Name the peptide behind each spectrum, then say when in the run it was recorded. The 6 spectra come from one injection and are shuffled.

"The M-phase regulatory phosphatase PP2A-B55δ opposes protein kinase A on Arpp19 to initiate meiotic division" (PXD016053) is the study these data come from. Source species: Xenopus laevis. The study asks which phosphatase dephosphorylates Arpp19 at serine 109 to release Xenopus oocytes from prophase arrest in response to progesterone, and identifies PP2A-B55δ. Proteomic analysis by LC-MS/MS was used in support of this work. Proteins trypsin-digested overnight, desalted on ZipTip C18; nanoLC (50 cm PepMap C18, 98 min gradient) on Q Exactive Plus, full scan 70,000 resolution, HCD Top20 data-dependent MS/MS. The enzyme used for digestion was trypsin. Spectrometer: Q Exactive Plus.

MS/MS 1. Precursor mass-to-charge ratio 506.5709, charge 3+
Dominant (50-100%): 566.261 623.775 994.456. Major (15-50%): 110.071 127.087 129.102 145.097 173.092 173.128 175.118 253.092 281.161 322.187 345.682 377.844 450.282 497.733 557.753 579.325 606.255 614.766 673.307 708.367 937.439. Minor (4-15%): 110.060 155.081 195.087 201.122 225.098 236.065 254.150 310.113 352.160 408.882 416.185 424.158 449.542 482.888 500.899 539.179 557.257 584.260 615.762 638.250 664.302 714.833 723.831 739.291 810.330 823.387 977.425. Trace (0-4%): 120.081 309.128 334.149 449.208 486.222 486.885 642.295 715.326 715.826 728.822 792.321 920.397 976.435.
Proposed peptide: ATVDHGNDEEKFR [0.99]
Annotation: imm. H = 110.071, imm. F = 120.081, a2 = 145.097, b2-H2O = 155.081, b2 = 173.092, internal TV-CO = 173.128, y1 = 175.118, internal HG = 195.087, internal TV = 201.122, internal DH-CO = 225.098, internal DH = 253.092, b3-H2O = 254.150, y4-H2O++ = 281.161, internal HGN = 309.128, internal DHG = 310.113, y2 = 322.187, y5-H2O++ = 345.682, internal VDH = 352.160, y10+++ = 416.185, internal DHGN = 424.158, y11+++ = 449.208, y11+++ iso1 = 449.542, y3 = 450.282, y12+++ = 482.888, y8++ = 497.733, precursor-NH3+++ = 500.899, y9-H2O++ = 557.257, y9-NH3++ = 557.753, y9++ = 566.261, y4 = 579.325, y10-H2O++ = 614.766, y10++ = 623.775, y11-H2O++ = 664.302, y11++ = 673.307, y5 = 708.367, y12-H2O++ = 714.833, y12-NH3++ = 715.326, y12-NH3++ iso1 = 715.826, y12++ = 723.831, b8-H2O = 792.321, b8 = 810.330, y6 = 823.387, y7 = 937.439, y8-H2O = 976.435, y8-NH3 = 977.425, y8 = 994.456
tR = 9.2 min

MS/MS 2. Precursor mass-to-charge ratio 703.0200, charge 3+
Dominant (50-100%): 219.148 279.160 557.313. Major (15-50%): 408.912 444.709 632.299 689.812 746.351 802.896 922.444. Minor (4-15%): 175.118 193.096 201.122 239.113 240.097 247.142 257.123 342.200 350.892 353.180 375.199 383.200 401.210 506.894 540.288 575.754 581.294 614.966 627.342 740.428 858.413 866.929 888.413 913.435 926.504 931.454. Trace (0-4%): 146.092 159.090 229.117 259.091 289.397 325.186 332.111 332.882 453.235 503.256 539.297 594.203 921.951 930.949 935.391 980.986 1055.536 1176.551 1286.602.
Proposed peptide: FVQQLLDLFDSEDPRER [0.99]
Annotation: y1 = 175.118, internal LD-CO = 201.122, a2 = 219.148, internal LD = 229.117, b2 = 247.142, internal QQ = 257.123, y4++ = 279.160, internal LLD = 342.200, b3 = 375.199, internal PRE = 383.200, y7++ = 444.709, b4 = 503.256, y4-H2O = 539.297, y4-NH3 = 540.288, y4 = 557.313, y9++ = 575.754, y10++ = 632.299, y11++ = 689.812, y12++ = 746.351, y13++ = 802.896, y14-NH3++ = 858.413, y14++ = 866.929, y7 = 888.413, y15-H2O++ = 921.951, y15-NH3++ = 922.444, y15++ = 930.949
tR = 68.8 min

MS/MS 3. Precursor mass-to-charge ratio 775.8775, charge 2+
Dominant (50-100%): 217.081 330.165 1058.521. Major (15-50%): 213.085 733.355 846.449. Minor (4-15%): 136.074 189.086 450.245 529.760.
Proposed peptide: SELYPDLPADQFR [0.99]
Annotation: imm. Y = 136.074, a2 = 189.086, internal PD = 213.085, b2 = 217.081, b3 = 330.165, y3 = 450.245, y9++ = 529.760, y6 = 733.355, y7 = 846.449, y9 = 1058.521
tR = 50.1 min

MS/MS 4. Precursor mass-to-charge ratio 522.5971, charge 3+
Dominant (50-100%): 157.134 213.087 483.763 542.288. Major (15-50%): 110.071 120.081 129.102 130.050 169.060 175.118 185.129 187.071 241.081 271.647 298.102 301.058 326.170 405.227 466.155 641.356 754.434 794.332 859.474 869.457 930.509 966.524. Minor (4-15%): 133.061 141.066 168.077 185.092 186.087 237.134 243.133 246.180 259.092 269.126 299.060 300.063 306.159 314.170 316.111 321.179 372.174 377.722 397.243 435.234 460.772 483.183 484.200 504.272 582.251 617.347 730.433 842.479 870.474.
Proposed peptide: QGEEGVPDLVHVMR [0.99]
Annotation: imm. H = 110.071, b2-H2O = 168.077, b2-NH3 = 169.060, y1 = 175.118, internal PD-CO = 185.092, b2 = 186.087, internal GE = 187.071, internal PD = 213.087, internal VH = 237.134, internal EE-H2O = 241.081, internal EE = 259.092, y4++ = 271.647, b3-NH3 = 298.102, y2 = 306.159, internal GEE = 316.111, y5++ = 321.179, internal PDL = 326.170, y6++ = 377.722, y3 = 405.227, y7++ = 435.234, b5-H2O = 483.183, y8++ = 483.763, y4 = 542.288, b6-H2O = 582.251, y5 = 641.356, y6 = 754.434, b8-H2O = 794.332, y7 = 869.457, y8 = 966.524
tR = 41.0 min

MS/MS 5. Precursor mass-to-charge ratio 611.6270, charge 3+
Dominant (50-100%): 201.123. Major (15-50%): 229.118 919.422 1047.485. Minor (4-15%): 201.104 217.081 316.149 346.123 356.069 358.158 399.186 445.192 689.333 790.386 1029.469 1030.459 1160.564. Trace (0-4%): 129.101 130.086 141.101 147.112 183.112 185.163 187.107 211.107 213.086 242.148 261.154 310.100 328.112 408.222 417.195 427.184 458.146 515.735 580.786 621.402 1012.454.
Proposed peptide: DLETDVIQETSGHFNK [0.99]
Annotation: y1-H2O = 129.101, y1-NH3 = 130.086, y1 = 147.112, a2 = 201.123, b2-H2O = 211.107, internal TD = 217.081, b2 = 229.118, internal IQ = 242.148, y2 = 261.154, internal TDV = 316.149, internal ETD-H2O = 328.112, internal ETD = 346.123, b3 = 358.158, y3 = 408.222, internal ETDV = 445.192, y9-NH3++ = 515.735, y10++ = 580.786, y6 = 689.333, y7 = 790.386, y8 = 919.422, y9-H2O = 1029.469, y9-NH3 = 1030.459, y9 = 1047.485, y10 = 1160.564
tR = 50.0 min

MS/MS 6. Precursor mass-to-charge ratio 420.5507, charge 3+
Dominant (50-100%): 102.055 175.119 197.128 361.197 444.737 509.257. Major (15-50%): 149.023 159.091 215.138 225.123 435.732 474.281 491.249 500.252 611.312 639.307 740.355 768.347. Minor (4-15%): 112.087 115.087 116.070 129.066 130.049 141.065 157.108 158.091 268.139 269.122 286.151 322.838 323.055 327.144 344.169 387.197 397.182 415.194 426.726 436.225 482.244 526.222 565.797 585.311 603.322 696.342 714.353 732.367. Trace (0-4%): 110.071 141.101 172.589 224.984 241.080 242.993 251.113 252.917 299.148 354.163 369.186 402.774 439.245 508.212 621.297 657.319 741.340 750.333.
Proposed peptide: ELEREELWR [0.99]
Annotation: a1 = 102.055, imm. R-NH3 = 112.087, y1-H2O = 157.108, y1-NH3 = 158.091, imm. W = 159.091, y2-NH3++ = 172.589, y1 = 175.119, a2 = 215.138, b2-H2O = 225.123, internal ER-H2O = 268.139, internal ER = 286.151, y2-NH3 = 344.169, b3-H2O = 354.163, y2 = 361.197, internal ERE-H2O = 397.182, internal ERE = 415.194, y6-H2O++ = 435.732, y6-NH3++ = 436.225, y6++ = 444.737, y3 = 474.281, y7-H2O++ = 500.252, y7++ = 509.257, y8++ = 565.797, y4-H2O = 585.311, y4 = 603.322, b5-H2O = 639.307, b5 = 657.319, y5-H2O = 714.353, y5 = 732.367, b6-H2O = 768.347
tR = 31.0 min